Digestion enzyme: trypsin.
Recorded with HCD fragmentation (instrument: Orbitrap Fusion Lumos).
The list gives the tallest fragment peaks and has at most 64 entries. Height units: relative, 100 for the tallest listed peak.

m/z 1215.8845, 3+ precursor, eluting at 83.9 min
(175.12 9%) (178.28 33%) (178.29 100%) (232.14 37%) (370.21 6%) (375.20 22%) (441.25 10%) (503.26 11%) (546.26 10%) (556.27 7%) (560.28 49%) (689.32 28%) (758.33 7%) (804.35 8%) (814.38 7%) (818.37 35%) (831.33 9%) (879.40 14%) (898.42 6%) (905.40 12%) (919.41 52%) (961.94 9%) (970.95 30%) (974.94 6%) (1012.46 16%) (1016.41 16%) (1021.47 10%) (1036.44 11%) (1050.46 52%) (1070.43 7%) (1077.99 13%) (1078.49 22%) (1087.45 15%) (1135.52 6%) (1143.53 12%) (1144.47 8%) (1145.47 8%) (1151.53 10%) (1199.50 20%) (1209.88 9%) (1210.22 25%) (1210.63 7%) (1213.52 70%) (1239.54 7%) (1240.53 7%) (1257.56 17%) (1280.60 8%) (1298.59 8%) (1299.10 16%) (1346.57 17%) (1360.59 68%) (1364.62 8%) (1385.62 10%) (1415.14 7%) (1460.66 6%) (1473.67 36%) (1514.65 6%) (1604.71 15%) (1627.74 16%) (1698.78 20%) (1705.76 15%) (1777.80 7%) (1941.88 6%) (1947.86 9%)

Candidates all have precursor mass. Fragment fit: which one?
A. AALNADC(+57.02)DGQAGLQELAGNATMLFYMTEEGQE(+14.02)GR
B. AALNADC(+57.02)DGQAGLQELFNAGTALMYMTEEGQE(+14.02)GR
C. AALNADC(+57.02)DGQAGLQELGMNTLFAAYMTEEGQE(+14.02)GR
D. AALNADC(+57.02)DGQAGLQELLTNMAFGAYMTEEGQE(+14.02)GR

Best fit: A

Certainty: very likely, 90%
What each peak is:
y1 +R: 175.12
y2 +G: 232.14
y3 +E(+14.02): 375.20
y4 +Q: 503.26
y5 +G: 560.28
y6 +E: 689.32
y7 +E: 818.37
y8 +T: 919.41
y9 +M: 1050.46
y10 +Y: 1213.52
y11 +F: 1360.59
y12 +L: 1473.67
y13 +M: 1604.71
y14 +T: 1705.76
y17 +GNA: 1947.86
b4: 370.21
b5 +A: 441.25
b6 +D: 556.27
b8 +C(+57.02)D: 831.33
b10 +GQ: 1016.41
b11 +A: 1087.45
b12 +G: 1144.47
b13 +L: 1257.56
b14 +Q: 1385.62
b15 +E: 1514.65
b16 +L: 1627.74
b17 +A: 1698.78
b11-NH3: 1070.43
b13-H2O: 1239.54
b13-NH3: 1240.53
p-H2O(3+): 1209.88
p-NH3(3+): 1210.22
b12 13C: 1145.47